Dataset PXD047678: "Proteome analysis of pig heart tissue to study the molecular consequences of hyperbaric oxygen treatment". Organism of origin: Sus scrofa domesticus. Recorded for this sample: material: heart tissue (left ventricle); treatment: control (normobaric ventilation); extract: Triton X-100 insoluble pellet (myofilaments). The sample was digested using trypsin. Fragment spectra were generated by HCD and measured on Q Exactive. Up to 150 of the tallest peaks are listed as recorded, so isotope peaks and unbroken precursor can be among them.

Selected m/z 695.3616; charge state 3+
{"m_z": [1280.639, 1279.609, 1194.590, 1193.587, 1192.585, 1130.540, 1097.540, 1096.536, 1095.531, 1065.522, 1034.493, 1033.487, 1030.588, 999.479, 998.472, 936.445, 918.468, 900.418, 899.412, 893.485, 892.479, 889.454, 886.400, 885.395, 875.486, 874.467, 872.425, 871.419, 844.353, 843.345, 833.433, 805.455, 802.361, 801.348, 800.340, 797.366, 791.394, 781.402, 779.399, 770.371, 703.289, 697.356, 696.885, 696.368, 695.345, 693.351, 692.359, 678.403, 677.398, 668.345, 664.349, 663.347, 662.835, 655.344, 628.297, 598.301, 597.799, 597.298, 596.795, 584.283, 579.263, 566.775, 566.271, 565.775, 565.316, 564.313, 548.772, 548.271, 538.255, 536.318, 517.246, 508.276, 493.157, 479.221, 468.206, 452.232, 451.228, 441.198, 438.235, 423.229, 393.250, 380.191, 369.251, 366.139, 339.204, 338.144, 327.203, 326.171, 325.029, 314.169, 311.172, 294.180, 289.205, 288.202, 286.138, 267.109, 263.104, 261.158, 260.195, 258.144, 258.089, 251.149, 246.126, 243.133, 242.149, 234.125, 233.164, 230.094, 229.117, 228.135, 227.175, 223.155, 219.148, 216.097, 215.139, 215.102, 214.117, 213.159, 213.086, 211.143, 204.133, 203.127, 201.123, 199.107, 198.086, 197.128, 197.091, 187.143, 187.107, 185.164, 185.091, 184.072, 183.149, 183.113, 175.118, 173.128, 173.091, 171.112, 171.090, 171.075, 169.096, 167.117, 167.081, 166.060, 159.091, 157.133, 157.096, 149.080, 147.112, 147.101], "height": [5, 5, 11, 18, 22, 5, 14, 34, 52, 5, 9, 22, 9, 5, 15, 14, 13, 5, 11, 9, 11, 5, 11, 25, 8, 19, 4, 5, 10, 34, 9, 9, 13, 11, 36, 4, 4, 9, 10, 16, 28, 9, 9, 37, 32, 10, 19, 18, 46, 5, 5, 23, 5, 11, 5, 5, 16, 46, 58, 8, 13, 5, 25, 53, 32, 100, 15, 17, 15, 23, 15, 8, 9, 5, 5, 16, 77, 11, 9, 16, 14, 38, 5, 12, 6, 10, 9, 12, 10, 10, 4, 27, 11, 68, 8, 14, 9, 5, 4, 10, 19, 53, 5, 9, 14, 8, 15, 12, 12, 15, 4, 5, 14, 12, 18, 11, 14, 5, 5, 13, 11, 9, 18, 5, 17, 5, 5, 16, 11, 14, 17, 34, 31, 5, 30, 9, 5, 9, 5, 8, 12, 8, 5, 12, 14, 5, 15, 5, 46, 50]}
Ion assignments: 147.112 = y1 | 294.180 = y2 | 393.250 = y3 | 197.128 = y3++ | 508.276 = y4 | 655.344 = y5 | 770.371 = y6 | 885.395 = y7 | 998.472 = y8 | 1095.531 = y9 | 548.271 = y9++ | 1192.585 = y10 | 596.795 = y10++ | 1279.609 = y11 | 251.149 = b2 | 380.191 = b3 | 451.228 = b4 | 564.313 = b5 | 677.398 = b6 | 339.204 = b6++ | 805.455 = b7 | 892.479 = b8 | 246.126 = y4-NH3++ | 874.467 = b8-H2O | 438.235 = b8-NH3++ | 223.155 = a2 | 536.318 = a5 | 314.169 = int EAI | 326.171 = int PID | 338.144 = int HEA | 441.198 = int PIDD | 493.157 = int DDFD | 703.289 = int PIDDFD | 452.232 = b4 isotope | 548.772 = y9++ isotope | 565.316 = b5 isotope | 597.298 = y10++ isotope | 597.799 = y10++ 2nd isotope | 598.301 = y10++ 3rd isotope | 678.403 = b6 isotope | 886.400 = y7 isotope | 893.485 = b8 isotope | 999.479 = y8 isotope | 1096.536 = y9 isotope | 1097.540 = y9 2nd isotope | 1193.587 = y10 isotope | 1194.590 = y10 2nd isotope
Best match: IHEAIIQSPPIDDFDVFK (prob. 99%)
Modifications: none | Elemental formula: C97H146N22O29 | Precursor mass error: +0.2 ppm | Explained intensity: 44% | Bond coverage: 16 of 17 | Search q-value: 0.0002